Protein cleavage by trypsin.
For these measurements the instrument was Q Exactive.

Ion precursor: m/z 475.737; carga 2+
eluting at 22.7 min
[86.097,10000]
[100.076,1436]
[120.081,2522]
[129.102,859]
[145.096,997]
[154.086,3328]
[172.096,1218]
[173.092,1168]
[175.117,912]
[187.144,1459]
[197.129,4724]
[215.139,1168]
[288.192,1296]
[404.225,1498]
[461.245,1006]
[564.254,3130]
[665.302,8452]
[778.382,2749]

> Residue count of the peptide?
Residue count: 9.

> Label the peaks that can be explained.
86.097 imm(L/I)
665.302 y6
197.129 internal TI-H2O
564.254 y5
778.382 y7
404.225 y4
187.144 internal TI-CO
173.092 b2
215.139 internal TI
145.096 a2
175.117 y1

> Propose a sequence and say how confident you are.
ATITC[Carbamidomethyl]GTAR [90%]

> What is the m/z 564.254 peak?
Ion y5 is the peak at m/z 564.254: the last 5 residues (CGTAR), charge 1+.

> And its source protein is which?
Beta sliding clamp (RAM_00010, A0A9R0NQ05), residues 99 to 107.

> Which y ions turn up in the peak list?
y1, y4, y5, y6 and y7.

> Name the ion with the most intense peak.
That peak, m/z 86.097, is imm(L/I): the immonium ion of leucine or isoleucine.